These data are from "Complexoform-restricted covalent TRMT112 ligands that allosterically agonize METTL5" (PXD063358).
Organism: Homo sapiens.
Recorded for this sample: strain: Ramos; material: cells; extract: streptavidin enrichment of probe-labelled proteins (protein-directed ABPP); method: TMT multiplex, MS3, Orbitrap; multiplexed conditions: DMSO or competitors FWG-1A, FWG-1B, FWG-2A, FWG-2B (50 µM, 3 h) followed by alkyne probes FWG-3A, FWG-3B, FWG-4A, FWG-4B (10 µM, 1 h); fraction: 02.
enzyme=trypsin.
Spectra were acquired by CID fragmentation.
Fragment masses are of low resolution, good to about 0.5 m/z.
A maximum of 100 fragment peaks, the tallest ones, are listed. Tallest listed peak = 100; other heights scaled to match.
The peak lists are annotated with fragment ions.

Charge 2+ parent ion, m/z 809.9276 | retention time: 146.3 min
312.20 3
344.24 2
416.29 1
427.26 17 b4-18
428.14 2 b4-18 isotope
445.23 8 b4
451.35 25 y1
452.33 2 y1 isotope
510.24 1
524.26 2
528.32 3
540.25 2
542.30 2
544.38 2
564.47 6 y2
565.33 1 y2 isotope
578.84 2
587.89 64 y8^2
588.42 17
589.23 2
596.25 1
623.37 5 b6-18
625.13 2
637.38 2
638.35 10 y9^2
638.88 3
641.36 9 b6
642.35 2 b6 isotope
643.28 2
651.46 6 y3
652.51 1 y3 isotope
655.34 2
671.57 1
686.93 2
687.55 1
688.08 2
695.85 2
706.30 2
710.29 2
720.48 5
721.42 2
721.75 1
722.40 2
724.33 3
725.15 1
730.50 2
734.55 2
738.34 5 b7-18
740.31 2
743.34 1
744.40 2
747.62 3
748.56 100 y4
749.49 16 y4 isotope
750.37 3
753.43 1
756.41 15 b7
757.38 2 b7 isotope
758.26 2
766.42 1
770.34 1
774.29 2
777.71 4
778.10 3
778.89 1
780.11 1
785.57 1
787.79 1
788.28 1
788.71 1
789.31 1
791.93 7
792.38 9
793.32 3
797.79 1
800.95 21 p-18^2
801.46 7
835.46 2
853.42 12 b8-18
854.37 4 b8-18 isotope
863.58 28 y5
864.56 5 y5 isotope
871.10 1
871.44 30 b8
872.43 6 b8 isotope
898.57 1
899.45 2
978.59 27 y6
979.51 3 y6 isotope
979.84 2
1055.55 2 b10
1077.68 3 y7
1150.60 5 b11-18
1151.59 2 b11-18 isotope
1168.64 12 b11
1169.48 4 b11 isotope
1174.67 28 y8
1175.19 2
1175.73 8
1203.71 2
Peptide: IDDTPVDDPSLK(tmtpro)
Probability correct: 99%
Next best: none close
Modifications: a TMTpro tag on K12 | Theoretical neutral mass: 1617.8422 Da | From protein: F-box/LRR-repeat protein 3 (FBXL3, Q9UKT7) | Protein's organism: Homo sapiens | Neutral mass: 1617.841 Da | Order not shown by the fragments: I1-D3